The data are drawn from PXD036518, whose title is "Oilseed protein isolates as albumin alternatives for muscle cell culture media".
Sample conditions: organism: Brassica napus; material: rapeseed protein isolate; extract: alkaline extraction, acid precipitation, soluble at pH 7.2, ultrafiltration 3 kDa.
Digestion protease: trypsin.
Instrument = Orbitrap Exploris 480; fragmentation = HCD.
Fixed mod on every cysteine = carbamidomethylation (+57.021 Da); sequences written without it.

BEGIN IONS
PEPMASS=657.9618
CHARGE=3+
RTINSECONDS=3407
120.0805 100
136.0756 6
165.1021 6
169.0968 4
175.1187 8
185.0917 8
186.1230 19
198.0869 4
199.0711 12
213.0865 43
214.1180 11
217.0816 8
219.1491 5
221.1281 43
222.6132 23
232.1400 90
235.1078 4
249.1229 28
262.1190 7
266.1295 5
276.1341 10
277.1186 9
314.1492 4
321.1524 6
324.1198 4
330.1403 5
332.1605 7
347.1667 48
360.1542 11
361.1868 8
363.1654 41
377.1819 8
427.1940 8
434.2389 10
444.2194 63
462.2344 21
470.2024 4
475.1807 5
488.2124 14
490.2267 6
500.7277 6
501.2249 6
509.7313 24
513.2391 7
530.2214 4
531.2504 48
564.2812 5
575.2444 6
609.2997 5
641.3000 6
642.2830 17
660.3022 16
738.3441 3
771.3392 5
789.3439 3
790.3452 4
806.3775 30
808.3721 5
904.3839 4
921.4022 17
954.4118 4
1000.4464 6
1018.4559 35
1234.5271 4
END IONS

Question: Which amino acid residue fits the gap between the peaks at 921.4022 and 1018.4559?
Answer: Observed difference: 97.0537. Matching residue: proline (P). Residue mass: 97.0528.

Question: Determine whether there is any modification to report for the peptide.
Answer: Reportable modification: yes; deamidation on N15.

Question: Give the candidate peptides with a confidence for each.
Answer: TFNVFESEPDFQSPN[Deamidated]GR (confident)

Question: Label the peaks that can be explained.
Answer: 175.1187 -> y1+ +R | 232.1400 -> y2+ +G | 347.1667 -> y3+ +N[Deamidated] | 444.2194 -> y4+ +P | 222.6132 -> y4++ | 531.2504 -> y5+ +S | 266.1295 -> y5++ | 806.3775 -> y7+ +FQ | 921.4022 -> y8+ +D | 1018.4559 -> y9+ +P | 509.7313 -> y9++ | 1234.5271 -> y11+ +SE | 249.1229 -> b2+ +TF | 363.1654 -> b3+ +N | 462.2344 -> b4+ +V | 609.2997 -> b5+ +F | 738.3441 -> b6+ +E | 954.4118 -> b8+ +SE | 330.1403 -> y3-NH3+ | 427.1940 -> y4-NH3+ | 513.2391 -> y5-H2O+ | 641.3000 -> y6-H2O+ | 642.2830 -> y6-NH3+ | 321.1524 -> y6-H2O++ | 789.3439 -> y7-NH3+ | 904.3839 -> y8-NH3+ | 1000.4464 -> y9-H2O+ | 500.7277 -> y9-H2O++ | 221.1281 -> a2+ | 434.2389 -> a4+ | 185.0917 -> internal-SP | 186.1230 -> internal-NV-CO | 199.0711 -> internal-ES-H2O | 213.0865 -> internal-PD | 214.1180 -> internal-NV | 217.0816 -> internal-ES | 262.1190 -> internal-FN | 276.1341 -> internal-FQ | 277.1186 -> internal-FE | 360.1542 -> internal-PDF | 361.1868 -> internal-FNV | 488.2124 -> internal-PDFQ | 490.2267 -> internal-NVFE | 575.2444 -> internal-PDFQS | 120.0805 -> Imm-F | 501.2249 -> y9-H2O++ isotope

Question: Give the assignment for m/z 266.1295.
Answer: That's y5++ at m/z 266.1295, in other words the last 5 residues (SPNGR), charge 2+.

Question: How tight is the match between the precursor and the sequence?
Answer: The calculated m/z comes out at 657.9622, for an error of -0.5 ppm.